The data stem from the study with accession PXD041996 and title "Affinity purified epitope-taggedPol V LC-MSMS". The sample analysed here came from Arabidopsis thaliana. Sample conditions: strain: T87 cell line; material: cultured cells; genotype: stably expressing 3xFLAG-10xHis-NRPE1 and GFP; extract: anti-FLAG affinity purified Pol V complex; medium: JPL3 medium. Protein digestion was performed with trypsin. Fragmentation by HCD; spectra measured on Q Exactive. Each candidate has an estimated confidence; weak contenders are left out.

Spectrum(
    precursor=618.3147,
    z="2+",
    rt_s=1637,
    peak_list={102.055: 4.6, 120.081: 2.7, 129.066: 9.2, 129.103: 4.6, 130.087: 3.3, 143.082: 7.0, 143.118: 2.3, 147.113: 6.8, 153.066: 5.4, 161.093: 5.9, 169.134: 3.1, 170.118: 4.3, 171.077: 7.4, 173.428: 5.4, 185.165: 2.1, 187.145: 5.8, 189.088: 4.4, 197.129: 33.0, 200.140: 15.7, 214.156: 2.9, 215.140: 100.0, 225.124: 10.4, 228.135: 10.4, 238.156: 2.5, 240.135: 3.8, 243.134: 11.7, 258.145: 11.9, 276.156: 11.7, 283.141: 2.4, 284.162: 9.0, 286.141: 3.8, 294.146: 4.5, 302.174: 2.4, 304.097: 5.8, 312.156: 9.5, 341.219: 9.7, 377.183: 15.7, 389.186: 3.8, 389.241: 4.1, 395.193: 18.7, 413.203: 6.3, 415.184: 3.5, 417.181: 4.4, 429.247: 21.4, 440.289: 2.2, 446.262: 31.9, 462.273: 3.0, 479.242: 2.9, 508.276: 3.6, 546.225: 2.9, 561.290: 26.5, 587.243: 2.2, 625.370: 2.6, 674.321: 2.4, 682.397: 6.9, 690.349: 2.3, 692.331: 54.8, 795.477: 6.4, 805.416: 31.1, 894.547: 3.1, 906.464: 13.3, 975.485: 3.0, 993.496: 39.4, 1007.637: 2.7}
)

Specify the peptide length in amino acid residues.
The peptide has 11 residues.

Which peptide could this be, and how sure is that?
EISTLMDGLEK
ID confidence: firm, 99%
Not ruled out: n/a

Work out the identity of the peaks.
102.06 is a1, 129.10 is y1-H2O, 130.09 is y1-NH3, 147.11 is y1, 161.09 is int ST-CO, 171.08 is int ST-H2O, 189.09 is int ST, 215.14 is a2, 225.12 is b2-H2O, 243.13 is b2, 258.15 is y2-H2O, 276.16 is y2, 286.14 is int DGL, 302.17 is a3, 304.10 is int MDG, 312.16 is b3-H2O, 389.24 is y3, 413.20 is b4-H2O, 415.18 is int DGLE, 417.18 is int LMDG, 446.26 is y4, 561.29 is y5, 674.32 is y6-H2O, 692.33 is y6, 805.42 is y7, 906.46 is y8, 975.49 is y9-H2O, 993.50 is y9

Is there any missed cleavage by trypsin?
No.

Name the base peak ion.
m/z 215.140, ion a2, the first 2 residues (EI), charge 1+, minus CO.

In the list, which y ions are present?
y1, y2, y3, y4, y5, y6, y7, y8 and y9.

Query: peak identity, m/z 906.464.
That's y8 at m/z 906.464, in other words the last 8 residues (TLMDGLEK), charge 1+.